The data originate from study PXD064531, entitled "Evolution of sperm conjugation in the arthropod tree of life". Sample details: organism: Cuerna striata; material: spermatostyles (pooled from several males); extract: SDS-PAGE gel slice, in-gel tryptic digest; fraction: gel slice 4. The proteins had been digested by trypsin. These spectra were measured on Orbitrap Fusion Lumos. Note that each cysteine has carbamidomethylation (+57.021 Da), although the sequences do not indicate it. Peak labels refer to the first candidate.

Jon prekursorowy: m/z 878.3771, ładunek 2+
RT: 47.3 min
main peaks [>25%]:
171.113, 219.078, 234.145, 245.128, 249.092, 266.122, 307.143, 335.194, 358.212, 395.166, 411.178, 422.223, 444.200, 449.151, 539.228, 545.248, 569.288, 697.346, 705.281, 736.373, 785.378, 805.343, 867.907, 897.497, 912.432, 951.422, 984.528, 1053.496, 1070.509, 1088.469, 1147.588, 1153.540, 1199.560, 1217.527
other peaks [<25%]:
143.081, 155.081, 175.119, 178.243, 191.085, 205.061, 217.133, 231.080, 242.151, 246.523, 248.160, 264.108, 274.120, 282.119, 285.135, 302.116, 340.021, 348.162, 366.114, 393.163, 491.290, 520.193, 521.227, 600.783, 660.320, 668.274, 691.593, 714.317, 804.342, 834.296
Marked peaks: 307.143 y2, 444.200 y3, 545.248 y4, 705.281 y5, 804.342 y6, 951.422 y7, 1088.469 y8, 1217.527 y9, 274.120 b2, 411.178 b3, 539.228 b4, 668.274 b5, 805.343 b6, 393.163 b3-H2O, 521.227 b4-H2O, 395.166 int. HQE
Candidates:
1) SWHQEHFVCTHCK: 99%
PTMs: only the fixed ones
Chemical formula: C76H106N24O21S2
Calculated mass: 1754.7406 Da
Error: -0.5 ppm
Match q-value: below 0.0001
Measured neutral mass: 1754.740 Da
Order taken from the database: S1-W2, C12-K13